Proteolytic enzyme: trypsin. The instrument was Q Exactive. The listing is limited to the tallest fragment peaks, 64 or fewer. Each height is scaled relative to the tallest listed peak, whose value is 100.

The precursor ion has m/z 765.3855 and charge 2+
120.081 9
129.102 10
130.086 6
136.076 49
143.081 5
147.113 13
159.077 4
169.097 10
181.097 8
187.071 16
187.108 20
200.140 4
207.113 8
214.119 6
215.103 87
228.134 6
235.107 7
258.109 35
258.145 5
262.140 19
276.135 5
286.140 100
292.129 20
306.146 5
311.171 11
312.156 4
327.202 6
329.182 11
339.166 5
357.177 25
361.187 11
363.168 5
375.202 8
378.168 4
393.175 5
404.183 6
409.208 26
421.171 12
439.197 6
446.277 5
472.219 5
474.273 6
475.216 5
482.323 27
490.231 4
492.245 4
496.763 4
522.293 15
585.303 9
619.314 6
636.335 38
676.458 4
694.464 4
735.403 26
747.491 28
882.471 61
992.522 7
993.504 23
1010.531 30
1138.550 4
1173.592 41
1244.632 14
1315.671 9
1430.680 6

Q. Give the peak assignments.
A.
F immonium: 120.081
y1-H2O+: 129.102
y1-NH3+: 130.086
Y immonium: 136.076
AA internal: 143.081
y1+: 147.113
DA-CO internal: 159.077
DA internal: 187.071
a2+: 187.108
NL-CO internal: 200.140
AY-CO internal: 207.113
VN internal: 214.119
b2+: 215.103
NL internal: 228.134
AY internal: 235.107
DAA internal: 258.109
a3+: 258.145
y2+: 262.140
QF internal: 276.135
b3+: 286.140
YQ internal: 292.129
AAY internal: 306.146
VNL internal: 327.202
a4+: 329.182
b4-H2O+: 339.166
b4+: 357.177
FVN internal: 361.187
AYQ internal: 363.168
QFV internal: 375.202
y3+: 409.208
DAAY internal: 421.171
YQF internal: 439.197
FVNL internal: 474.273
NLFD internal: 490.231
y8-H2O++: 496.763
y4+: 522.293
y5-NH3+: 619.314
y5+: 636.335
y6+: 735.403
y7+: 882.471
y8-H2O+: 992.522
y8-NH3+: 993.504
y8+: 1010.531
y9+: 1173.592
y10+: 1244.632
y11+: 1315.671

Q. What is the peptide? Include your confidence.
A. {"VDAAYQFVNLFDK": "99%"}

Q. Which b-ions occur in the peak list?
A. b2, b3 and b4.

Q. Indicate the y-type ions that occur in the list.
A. y1, y2, y3, y4, y5, y6, y7, y8, y9, y10 and y11.

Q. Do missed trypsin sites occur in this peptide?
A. It has none.

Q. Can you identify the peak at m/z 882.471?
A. m/z 882.471: y7+, the last 7 residues (FVNLFDK), charge 1+.